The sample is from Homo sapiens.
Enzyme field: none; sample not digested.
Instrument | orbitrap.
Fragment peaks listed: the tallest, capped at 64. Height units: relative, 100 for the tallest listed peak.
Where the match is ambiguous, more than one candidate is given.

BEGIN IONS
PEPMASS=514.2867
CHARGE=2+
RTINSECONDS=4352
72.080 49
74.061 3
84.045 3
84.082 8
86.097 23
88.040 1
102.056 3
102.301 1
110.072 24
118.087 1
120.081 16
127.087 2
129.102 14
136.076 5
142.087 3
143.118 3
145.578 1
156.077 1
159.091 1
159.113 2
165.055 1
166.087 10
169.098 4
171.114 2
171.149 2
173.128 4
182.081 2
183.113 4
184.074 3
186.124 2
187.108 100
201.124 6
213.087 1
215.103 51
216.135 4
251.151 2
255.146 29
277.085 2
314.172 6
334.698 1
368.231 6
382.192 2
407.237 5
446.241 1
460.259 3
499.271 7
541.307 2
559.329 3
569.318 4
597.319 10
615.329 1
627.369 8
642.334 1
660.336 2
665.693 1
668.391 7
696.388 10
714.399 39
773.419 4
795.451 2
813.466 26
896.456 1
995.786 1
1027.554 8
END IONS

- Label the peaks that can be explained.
  y1 +V 118.087, y2 +H 255.146, y3 +L 368.231, y4 +M 499.271, y5 +K 627.369, y6 +S 714.399, y7 +V 813.466, y7^2+ 407.237, b2 +DV 215.103, b3 +V 314.172, b6 +SKM 660.336, b7 +L 773.419, y6-H2O 696.388, y7-H2O 795.451, b6-H2O 642.334, a1 88.040, a2 187.108, int SK 216.135, int LH 251.151, int MLH 382.192, int VSKM 446.241, int SKML 460.259, imm. V 72.080, imm. K-NH3 84.082, imm. L/I 86.097, imm. H 110.072

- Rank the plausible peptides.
  DVVSKMLHV, 99%

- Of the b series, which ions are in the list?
  b2, b3, b6 and b7.

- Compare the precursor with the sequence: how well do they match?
  A theoretical m/z of 514.2839 puts the error at +5.5 ppm.